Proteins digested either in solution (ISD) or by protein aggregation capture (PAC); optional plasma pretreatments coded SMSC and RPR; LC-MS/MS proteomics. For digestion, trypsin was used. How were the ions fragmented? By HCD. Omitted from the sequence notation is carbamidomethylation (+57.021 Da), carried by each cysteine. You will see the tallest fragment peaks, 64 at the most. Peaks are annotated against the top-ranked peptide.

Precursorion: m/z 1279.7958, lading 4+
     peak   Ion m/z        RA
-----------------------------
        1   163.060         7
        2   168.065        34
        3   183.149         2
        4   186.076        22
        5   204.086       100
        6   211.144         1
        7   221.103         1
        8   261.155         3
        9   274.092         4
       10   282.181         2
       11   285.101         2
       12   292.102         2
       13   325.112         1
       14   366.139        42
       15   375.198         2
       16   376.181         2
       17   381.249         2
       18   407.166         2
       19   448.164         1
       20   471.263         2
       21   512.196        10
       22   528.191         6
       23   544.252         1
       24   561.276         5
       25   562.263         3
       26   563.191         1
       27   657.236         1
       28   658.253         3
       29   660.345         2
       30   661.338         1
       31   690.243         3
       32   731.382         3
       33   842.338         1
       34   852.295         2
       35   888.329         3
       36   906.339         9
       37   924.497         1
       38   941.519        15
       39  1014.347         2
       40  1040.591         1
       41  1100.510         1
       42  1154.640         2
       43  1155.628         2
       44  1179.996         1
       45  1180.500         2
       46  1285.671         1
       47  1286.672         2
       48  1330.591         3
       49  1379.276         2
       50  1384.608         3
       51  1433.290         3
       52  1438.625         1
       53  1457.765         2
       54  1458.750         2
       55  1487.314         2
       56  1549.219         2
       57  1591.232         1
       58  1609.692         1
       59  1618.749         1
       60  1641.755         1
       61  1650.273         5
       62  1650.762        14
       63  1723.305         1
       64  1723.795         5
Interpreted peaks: no ion series assigned
Sequences that fit: no peptide assigned
Measured neutral mass: 5115.154 Da